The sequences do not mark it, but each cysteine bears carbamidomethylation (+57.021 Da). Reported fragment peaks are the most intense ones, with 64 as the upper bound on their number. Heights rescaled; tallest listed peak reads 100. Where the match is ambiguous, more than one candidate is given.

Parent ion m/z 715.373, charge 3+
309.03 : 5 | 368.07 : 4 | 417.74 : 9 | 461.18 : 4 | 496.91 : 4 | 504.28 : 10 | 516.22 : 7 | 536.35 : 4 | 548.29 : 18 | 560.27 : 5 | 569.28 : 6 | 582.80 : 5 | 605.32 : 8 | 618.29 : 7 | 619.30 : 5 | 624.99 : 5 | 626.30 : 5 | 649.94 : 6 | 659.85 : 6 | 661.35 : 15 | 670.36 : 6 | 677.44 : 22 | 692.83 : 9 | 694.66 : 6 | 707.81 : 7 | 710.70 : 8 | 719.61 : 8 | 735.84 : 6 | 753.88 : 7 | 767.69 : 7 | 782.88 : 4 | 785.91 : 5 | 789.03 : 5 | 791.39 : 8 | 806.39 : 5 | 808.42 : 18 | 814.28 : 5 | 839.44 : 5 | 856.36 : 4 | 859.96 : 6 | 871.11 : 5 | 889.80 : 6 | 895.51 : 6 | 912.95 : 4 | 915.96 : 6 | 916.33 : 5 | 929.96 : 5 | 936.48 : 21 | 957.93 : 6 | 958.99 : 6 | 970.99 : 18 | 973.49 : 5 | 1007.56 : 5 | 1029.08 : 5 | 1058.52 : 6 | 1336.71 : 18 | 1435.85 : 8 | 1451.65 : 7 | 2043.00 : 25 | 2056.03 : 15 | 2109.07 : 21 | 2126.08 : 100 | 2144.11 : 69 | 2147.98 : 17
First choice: HVLK[+86.0368]LTDNSNQFQTEVGK (prob. 30%)
Peak identities:
mz,ion
661.35,y6+
808.42,y7+
936.48,y8+
569.28,y10++
626.30,y11++
677.44,b5+
1007.56,b8+
504.28,b8++
1336.71,b11+
970.99,b16++
791.39,y7-NH3+
560.27,y10-H2O++
659.85,b11-H2O++
912.95,b15-NH3++
2144.11,parent+

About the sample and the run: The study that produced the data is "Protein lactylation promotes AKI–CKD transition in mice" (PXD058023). The material is from Mus musculus. Sample details: material: kidney. Digestion: trypsin. MS/MS acquired on timsTOF Pro. These are deconvoluted peaks, so an ion of higher charge, the precursor included, can appear at its 1+ m/z.